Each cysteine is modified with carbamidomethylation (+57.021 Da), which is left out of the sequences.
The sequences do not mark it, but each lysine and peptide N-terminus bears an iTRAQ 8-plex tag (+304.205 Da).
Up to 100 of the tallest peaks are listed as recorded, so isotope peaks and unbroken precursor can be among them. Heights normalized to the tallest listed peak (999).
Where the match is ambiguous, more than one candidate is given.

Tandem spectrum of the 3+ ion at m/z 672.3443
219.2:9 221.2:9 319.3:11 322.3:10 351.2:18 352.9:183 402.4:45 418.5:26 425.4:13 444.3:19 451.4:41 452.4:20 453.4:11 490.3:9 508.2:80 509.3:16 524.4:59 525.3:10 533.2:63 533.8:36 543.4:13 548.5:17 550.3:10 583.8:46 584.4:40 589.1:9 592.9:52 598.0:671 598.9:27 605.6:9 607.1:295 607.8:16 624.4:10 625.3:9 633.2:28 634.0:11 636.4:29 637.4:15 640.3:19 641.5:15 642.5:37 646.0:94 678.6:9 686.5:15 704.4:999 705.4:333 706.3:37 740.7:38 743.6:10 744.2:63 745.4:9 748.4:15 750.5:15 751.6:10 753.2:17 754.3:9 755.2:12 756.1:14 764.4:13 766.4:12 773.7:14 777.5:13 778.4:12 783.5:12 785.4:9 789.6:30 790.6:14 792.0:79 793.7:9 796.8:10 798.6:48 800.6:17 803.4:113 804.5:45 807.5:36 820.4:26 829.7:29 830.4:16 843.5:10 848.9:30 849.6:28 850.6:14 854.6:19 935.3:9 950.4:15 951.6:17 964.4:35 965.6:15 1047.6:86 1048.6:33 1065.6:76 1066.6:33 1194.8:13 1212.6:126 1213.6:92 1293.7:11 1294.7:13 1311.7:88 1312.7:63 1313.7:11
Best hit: LW[Dioxidation]NVDTFVPVGEM[Oxidation]R
Estimated probability: 0.85
Chemical formula: C83[13C]7H139N22[15N]O27S
Monoisotopic mass: 2014.0137 Da
Bond coverage: 8 of 13
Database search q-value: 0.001
Protein: Kinesin-like protein KIF21A (Kif21a, D3ZCG2)
Residues: 1608-1621
Observed mass: 2014.011 Da
Peaks accounted for: {"704.4": "y6", "598.0": "b7-H2O++", "705.4": "y6 iso1", "607.1": "b7++", "352.9": "y6++", "1212.6": "b7", "803.4": "y7", "1213.6": "b7 iso1", "1311.7": "b8", "1047.6": "b6-H2O", "508.2": "y4", "1065.6": "b6", "1312.7": "b8 iso1", "583.8": "y10++", "402.4": "y7++", "804.5": "y7 iso1", "964.4": "b5", "1066.6": "b6 iso1", "636.4": "b2", "849.6": "b4", "633.2": "y11++", "509.3": "y4 iso1", "965.6": "b5 iso1", "637.4": "b2 iso1", "850.6": "b4 iso1"}

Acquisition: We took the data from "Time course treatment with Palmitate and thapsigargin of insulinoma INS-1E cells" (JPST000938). Organism of origin: Rattus rattus. Rat INS-1E insulinoma cells were treated with palmitate or thapsigargin over a time course (0, 4, 16, 24 h) in biological duplicate, each set labelled with iTRAQ 8-plex. The study maps the beta-cell proteome response to lipotoxicity and ER stress. Recorded for this sample: material: INS-1E insulinoma cells; strain: INS-1E. The digestion used trypsin. The peptide ions were fragmented by CID; the mass spectrometer was LTQ Orbitrap Velos. MS2 resolution: low (0.5 m/z tolerance).